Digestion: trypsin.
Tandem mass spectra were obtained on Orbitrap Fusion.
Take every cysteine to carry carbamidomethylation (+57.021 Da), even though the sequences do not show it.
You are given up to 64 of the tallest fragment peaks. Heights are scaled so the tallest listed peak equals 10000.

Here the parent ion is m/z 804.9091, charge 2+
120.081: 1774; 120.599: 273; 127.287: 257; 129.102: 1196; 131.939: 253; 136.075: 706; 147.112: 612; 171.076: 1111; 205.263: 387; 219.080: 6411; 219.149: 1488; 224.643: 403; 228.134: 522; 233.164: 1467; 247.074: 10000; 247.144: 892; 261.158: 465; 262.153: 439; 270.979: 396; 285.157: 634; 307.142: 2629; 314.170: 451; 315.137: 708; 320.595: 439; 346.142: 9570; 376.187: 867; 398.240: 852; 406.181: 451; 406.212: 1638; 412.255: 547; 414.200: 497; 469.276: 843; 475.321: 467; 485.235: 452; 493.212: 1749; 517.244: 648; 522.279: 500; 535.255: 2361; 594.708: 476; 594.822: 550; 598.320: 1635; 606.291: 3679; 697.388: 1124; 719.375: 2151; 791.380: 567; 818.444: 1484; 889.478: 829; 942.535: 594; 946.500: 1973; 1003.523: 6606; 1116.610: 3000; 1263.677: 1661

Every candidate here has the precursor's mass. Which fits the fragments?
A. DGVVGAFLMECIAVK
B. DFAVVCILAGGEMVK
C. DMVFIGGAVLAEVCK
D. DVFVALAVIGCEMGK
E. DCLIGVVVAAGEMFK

The peptide is DMVFIGGAVLAEVCK (C).

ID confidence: very strong, 99%
Matched peaks:
* 120.081 = F immonium
* 129.102 = y1-18
* 147.112 = y1
* 219.080 = a2
* 219.149 = internal-VF-28
* 228.134 = internal-IGG
* 233.164 = internal-FI-28
* 247.074 = b2
* 247.144 = internal-VF
* 261.158 = internal-FI
* 285.157 = internal-GGAV
* 307.142 = y2
* 314.170 = internal-LAE
* 346.142 = b3
* 406.212 = y3
* 493.212 = b4
* 517.244 = y4-18
* 535.255 = y4
* 606.291 = b5
* 719.375 = y6
* 791.380 = b8
* 818.444 = y7
* 889.478 = y8
* 946.500 = y9
* 1003.523 = b10
* 1116.610 = y11
* 1263.677 = y12